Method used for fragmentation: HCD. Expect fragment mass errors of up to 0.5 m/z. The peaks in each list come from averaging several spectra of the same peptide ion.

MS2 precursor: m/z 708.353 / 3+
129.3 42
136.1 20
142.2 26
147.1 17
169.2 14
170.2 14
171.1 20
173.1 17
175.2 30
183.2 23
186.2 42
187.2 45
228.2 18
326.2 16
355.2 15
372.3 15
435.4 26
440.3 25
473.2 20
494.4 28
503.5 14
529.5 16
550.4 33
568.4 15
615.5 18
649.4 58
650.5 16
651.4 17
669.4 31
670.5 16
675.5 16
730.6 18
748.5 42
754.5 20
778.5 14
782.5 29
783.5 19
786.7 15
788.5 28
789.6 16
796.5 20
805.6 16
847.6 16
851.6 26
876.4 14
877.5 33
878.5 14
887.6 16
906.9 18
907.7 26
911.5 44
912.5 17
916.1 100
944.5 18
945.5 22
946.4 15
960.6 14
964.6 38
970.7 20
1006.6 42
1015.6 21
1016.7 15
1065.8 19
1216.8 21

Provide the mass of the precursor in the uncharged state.
2122.037 Da, found by subtracting 1.00728 from the m/z and multiplying the difference by 3.

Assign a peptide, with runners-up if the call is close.
RAPDQTLEM[Oxidation]TSEVVDFLR
Est. probability: 99%

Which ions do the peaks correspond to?
175.2 (y1 +R) | 435.4 (y3 +FL) | 550.4 (y4 +D) | 649.4 (y5 +V) | 748.5 (y6 +V) | 877.5 (y7 +E) | 964.6 (y8 +S) | 1065.8 (y9 +T) | 228.2 (b2 +RA) | 440.3 (b4 +PD) | 568.4 (b5 +Q) | 669.4 (b6 +T) | 782.5 (b7 +L) | 911.5 (b8 +E) | 651.4 (b6-H2O) | 754.5 (a7) | 778.5 (y13++ or b14-H2O++) | 650.5 (y5 isotope) | 670.5 (b6 isotope) | 783.5 (b7 isotope) | 878.5 (y7 isotope) | 912.5 (b8 isotope)